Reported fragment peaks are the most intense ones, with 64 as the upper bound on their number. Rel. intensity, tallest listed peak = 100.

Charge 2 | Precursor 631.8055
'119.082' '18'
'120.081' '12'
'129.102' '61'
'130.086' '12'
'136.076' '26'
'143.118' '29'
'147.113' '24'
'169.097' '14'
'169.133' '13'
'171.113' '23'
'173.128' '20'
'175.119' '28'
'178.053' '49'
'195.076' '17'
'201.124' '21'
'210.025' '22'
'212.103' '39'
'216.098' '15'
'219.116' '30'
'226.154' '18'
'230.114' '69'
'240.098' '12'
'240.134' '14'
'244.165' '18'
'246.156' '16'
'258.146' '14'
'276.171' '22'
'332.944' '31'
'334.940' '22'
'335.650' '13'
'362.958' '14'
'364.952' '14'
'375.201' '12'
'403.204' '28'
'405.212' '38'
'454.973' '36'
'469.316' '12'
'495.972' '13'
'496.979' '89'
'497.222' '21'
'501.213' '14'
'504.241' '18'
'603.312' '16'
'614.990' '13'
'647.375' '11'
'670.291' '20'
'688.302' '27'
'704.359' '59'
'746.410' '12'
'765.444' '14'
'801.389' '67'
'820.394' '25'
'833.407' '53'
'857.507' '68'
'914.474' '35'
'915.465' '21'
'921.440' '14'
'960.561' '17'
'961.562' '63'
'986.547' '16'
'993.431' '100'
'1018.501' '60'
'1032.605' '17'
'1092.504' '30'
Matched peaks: a(2) 143.118 | b(2) 171.113 | y(1) 175.119 | y(2) 246.156 | y(3) 375.201 | y(8)²⁺ 497.222 | y(4) 504.241 | y(5) 603.312 | y(6) 704.359 | y(7) 833.407 | y(8) 993.431 | y(9) 1092.504
Ranked matches:
1. GLVC(+57.02)ETVEEAR: 99%
PTMs: carbamidomethylation on C4
Precursor error: -0.6 ppm
Matched intensity: 23%
Protein: Structural maintenance of chromosomes protein 1B (Smc1b, Q920F6)
Location: 616-626
Taxon: Mus musculus
Neutral mass: 1261.596 Da
Residues the ladder does not order: G1-L2

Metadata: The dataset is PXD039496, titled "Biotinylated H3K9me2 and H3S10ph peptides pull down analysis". Taxonomy: Mus musculus. The sample: strain: EGFP-SSC cell line; material: spermatogonial stem cell lysate; treatment: H3S10ph peptide bait; time: 48 h differentiation co-culture; extract: biotin-streptavidin peptide pull-down, on-bead digest. Digestion of the proteins employed trypsin. What were the spectra measured on? Orbitrap Fusion Lumos. These are deconvoluted peaks, so an ion of higher charge, the precursor included, can appear at its 1+ m/z.